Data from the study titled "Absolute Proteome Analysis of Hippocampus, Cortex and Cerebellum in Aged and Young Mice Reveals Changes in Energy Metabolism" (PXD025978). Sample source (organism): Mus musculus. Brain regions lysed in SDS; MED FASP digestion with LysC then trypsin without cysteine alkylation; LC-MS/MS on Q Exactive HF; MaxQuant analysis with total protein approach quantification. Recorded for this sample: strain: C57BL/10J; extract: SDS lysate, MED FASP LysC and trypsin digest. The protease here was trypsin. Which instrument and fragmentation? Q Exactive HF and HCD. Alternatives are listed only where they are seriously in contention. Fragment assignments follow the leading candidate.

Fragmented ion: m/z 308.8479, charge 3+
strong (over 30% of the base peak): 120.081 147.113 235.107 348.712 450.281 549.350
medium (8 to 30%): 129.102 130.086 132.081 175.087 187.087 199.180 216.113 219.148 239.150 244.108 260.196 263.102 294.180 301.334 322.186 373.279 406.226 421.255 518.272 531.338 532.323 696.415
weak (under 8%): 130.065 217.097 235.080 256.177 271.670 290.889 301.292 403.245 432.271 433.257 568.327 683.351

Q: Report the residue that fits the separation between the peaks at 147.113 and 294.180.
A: That is a gap of 147.067, so it matches phenylalanine (F) (residue mass 147.068).

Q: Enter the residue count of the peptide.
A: 7 residues.

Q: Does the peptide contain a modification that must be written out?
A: No.

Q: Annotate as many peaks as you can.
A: {"y1": 147.113, "y2": 294.180, "y3": 450.281, "y4": 549.350, "y5": 696.415, "y5^2": 348.712, "y6^2": 406.226, "y1-H2O": 129.102, "y1-NH3": 130.086, "y3-H2O": 432.271, "y3-NH3": 433.257, "y4-H2O": 531.338, "y4-NH3": 532.323, "int DF-CO": 235.107, "int VR": 256.177, "int DF": 263.102, "int FVR": 403.245, "int DFVR": 518.272, "imm F": 120.081}

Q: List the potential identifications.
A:
  IDFVRFK 0.99